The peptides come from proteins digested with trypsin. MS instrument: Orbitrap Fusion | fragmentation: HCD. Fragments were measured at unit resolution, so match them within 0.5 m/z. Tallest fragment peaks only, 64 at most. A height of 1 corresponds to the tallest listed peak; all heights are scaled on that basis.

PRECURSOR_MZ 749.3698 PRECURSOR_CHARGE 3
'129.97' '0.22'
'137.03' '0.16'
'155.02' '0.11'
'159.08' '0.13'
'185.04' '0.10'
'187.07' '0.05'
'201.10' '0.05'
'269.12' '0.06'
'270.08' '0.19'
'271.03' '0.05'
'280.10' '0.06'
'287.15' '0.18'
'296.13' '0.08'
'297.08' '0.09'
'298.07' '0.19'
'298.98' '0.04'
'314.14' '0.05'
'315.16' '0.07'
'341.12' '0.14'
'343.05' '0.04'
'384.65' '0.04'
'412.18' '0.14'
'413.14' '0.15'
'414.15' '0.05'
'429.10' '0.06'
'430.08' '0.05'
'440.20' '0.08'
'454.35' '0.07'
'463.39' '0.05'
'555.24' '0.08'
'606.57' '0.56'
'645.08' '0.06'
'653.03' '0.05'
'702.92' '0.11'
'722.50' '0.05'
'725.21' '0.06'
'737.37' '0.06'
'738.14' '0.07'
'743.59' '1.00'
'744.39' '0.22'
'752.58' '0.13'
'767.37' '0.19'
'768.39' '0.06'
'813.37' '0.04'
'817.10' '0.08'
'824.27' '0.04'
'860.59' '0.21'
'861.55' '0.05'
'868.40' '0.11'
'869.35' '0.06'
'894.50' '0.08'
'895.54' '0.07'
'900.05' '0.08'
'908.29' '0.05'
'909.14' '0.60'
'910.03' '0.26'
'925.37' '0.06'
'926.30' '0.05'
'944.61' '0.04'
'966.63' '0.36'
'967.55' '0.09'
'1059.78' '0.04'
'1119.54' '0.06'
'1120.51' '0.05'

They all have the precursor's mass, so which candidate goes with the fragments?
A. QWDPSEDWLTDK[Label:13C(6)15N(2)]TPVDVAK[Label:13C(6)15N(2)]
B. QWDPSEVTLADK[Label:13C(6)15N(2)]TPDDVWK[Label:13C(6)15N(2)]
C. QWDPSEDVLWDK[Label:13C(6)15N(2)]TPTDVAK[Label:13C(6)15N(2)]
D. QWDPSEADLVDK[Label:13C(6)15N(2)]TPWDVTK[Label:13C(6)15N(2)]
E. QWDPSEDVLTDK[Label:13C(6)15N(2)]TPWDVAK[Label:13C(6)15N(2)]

Option: B; peptide: QWDPSEVTLADK[Label:13C(6)15N(2)]TPDDVWK[Label:13C(6)15N(2)]. Matched b and y ions per candidate: 13 for A, 18 for B, 13 for C, 10 for D and 15 for E.

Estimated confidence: secure
Annotated peaks: y(1)-H2O at 137.03; y(1) at 155.02; immonium W at 159.08; a(2) at 287.15; b(2)-H2O at 297.08; b(2)-NH3 at 298.07; b(2) at 315.16; y(2) at 341.12; b(3)-H2O at 412.18; b(3)-NH3 at 413.14; b(3)-NH3 iso1 at 414.15; y(3) at 440.20; y(16)+++ at 606.57; y(12)++ at 702.92; b(6)-H2O at 725.21; prec-H2O+++ at 743.59; y(13)++ at 752.58; y(6) at 767.37; y(6) iso1 at 768.39; y(14)++ at 817.10; b(7)-H2O at 824.27; y(15)++ at 860.59; y(7) at 868.40; y(7) iso1 at 869.35; y(16)-H2O++ at 900.05; y(16)++ at 909.14; b(8)-H2O at 925.37; y(17)++ at 966.63; y(18)++ at 1059.78; y(9) at 1119.54; y(9) iso1 at 1120.51